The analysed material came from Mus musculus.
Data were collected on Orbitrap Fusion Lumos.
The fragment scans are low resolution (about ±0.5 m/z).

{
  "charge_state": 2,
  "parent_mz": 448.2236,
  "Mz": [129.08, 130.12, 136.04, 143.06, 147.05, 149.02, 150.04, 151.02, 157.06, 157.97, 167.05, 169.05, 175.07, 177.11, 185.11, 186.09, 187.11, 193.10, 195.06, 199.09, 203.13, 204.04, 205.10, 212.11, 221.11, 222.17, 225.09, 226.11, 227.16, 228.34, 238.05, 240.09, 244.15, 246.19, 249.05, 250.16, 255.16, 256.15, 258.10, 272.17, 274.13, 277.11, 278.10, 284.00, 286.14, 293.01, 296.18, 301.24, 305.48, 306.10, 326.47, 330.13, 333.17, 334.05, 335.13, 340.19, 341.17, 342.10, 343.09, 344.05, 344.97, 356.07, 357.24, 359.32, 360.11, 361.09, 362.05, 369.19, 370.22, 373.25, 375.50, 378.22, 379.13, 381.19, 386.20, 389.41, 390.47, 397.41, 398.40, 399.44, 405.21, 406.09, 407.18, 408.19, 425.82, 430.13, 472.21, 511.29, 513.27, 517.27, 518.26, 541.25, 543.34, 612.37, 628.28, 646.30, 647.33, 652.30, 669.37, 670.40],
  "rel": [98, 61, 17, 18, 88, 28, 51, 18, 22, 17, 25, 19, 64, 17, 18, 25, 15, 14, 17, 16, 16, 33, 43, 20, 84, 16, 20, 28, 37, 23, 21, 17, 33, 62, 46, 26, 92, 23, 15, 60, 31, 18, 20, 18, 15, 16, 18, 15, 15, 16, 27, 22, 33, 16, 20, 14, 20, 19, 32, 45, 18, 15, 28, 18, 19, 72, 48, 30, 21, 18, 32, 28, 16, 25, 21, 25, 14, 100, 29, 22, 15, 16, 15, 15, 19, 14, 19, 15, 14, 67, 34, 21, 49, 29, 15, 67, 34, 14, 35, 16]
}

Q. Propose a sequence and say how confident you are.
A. GAGS(+79.97)VVVAR - 99%

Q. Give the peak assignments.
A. 129.08 is b_2; 175.07 is y_1; 186.09 is b_3; 246.19 is y_2; 255.16 is b_4-98; 272.17 is y_5^2; 543.34 is y_5; 612.37 is y_6-98; 669.37 is y_7-98; 670.40 is y_7-98 13C

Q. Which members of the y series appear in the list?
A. y1, y2 and y5.

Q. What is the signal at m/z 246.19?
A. At m/z 246.19: y_2, corresponding to the last 2 residues (AR), charge 1+.

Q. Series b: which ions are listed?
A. b2 and b3.